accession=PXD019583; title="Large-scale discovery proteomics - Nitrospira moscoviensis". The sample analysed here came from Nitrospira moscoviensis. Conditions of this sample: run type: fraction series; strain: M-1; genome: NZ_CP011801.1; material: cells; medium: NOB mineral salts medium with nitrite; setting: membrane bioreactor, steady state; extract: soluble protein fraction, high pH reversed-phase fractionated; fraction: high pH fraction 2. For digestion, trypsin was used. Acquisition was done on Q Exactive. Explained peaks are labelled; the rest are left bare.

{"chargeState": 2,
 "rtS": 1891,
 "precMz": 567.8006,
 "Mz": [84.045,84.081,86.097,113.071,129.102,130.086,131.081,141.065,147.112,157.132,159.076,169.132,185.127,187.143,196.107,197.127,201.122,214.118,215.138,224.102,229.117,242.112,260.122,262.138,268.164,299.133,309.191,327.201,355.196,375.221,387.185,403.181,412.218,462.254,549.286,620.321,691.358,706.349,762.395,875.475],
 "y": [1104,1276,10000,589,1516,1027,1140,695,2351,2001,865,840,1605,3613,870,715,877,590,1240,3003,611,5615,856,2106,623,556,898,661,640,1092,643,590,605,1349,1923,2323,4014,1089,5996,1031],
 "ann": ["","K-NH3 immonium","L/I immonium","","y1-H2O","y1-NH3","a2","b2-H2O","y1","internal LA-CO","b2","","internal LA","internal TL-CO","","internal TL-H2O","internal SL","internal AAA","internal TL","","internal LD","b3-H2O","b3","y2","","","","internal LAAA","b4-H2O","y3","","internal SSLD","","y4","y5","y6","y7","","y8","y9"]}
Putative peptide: GTTLAAASSLDK, probability 0.99
Modifications: none
Theoretical neutral mass: 1133.5928 Da
Mass error: -5.4 ppm
Cleavages seen: 10 of 11
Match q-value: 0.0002
Observed mass: 1133.587 Da
Order not shown by the fragments: G1-T2